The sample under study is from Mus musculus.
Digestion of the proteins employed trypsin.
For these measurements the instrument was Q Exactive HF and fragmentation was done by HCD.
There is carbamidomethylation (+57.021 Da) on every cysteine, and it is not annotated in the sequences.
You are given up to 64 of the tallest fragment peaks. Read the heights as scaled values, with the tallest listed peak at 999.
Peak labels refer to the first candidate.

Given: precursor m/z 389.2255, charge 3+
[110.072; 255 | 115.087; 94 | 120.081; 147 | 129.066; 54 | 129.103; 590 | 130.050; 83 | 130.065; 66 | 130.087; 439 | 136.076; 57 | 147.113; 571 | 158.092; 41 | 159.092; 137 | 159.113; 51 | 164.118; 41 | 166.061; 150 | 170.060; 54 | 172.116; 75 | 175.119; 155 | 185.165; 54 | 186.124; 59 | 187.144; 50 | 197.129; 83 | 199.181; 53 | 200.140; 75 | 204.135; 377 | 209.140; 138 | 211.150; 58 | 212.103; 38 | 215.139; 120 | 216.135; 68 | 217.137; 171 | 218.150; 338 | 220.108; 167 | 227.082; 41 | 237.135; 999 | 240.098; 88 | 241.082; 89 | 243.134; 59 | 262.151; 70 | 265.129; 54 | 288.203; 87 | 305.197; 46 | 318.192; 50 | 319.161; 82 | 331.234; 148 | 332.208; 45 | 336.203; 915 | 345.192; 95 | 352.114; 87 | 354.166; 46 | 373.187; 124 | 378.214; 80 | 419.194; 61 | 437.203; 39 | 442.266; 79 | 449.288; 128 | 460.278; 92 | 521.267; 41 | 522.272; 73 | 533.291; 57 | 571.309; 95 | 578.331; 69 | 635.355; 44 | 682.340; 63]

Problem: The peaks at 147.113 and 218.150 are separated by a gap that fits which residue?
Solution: The spacing comes out at 71.037. That corresponds to alanine (A), residue mass 71.037.

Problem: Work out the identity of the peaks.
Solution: 110.072 is H immonium; 129.103 is y1-H2O; 130.087 is y1-NH3; 147.113 is y1; 200.140 is y2-H2O; 209.140 is a2; 215.139 is int. LE-CO; 218.150 is y2; 237.135 is b2; 243.134 is int. LE; 318.192 is b3-H2O; 331.234 is y3; 336.203 is b3; 442.266 is y4-H2O; 449.288 is b4; 460.278 is y4; 571.309 is y5-NH3; 578.331 is b5

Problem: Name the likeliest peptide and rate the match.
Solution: VHVLEQELAK (0.99)

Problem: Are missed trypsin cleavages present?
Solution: No.

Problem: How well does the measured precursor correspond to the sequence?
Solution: Against the calculated m/z of 389.2240, the error is +3.8 ppm.

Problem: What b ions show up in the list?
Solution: b2, b3, b4 and b5.